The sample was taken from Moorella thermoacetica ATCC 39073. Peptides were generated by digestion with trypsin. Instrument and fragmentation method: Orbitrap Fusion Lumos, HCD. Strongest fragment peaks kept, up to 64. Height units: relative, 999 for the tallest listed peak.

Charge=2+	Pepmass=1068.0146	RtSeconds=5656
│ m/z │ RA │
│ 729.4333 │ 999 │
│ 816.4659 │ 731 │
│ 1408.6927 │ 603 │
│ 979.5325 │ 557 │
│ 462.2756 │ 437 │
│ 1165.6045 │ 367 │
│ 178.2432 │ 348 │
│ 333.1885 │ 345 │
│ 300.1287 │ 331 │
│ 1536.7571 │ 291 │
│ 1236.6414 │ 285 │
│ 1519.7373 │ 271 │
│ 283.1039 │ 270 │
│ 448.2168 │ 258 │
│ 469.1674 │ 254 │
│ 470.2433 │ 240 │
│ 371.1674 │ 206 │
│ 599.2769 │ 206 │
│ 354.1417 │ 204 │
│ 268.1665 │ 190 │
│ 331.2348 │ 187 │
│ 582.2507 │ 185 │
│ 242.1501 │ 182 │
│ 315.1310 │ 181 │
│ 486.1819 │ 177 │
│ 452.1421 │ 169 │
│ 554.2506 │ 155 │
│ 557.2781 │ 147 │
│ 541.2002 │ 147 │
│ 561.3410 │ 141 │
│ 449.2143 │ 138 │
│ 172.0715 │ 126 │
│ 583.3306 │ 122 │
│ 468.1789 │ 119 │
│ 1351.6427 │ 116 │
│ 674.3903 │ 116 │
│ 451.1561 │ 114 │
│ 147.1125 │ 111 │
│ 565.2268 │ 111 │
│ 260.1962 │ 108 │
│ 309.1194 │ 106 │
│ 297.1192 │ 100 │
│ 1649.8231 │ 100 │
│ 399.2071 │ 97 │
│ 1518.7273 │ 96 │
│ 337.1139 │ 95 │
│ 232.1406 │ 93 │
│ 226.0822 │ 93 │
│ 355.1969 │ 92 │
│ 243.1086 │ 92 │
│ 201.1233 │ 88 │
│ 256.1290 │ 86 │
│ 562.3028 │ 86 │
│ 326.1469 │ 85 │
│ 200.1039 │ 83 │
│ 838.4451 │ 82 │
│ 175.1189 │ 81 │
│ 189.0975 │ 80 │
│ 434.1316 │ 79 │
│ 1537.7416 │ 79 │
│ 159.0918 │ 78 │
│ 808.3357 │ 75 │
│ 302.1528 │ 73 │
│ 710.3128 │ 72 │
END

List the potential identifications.
GNQADIQGDAWYSPAVMALK (prob. 0.99)

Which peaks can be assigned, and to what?
147.11,y1
260.20,y2
331.23,y3
462.28,y4
561.34,y5
729.43,y7
816.47,y8
979.53,y9
1165.60,y10
1236.64,y11
1408.69,y13
1536.76,y14
1649.82,y15
172.07,b2
300.13,b3
371.17,b4
599.28,b6
1518.73,y14-H2O
1519.74,y14-NH3
283.10,b3-NH3
354.14,b4-NH3
468.18,b5-H2O
469.17,b5-NH3
582.25,b6-NH3
710.31,b7-NH3
200.10,int QA
242.15,int IQ
243.11,int NQ
256.13,int SPA
268.17,int PAV
302.15,int AVM
315.13,int QAD
355.20,int SPAV
399.21,int PAVM
470.24,int PAVMA
583.33,int PAVMAL
159.09,imm W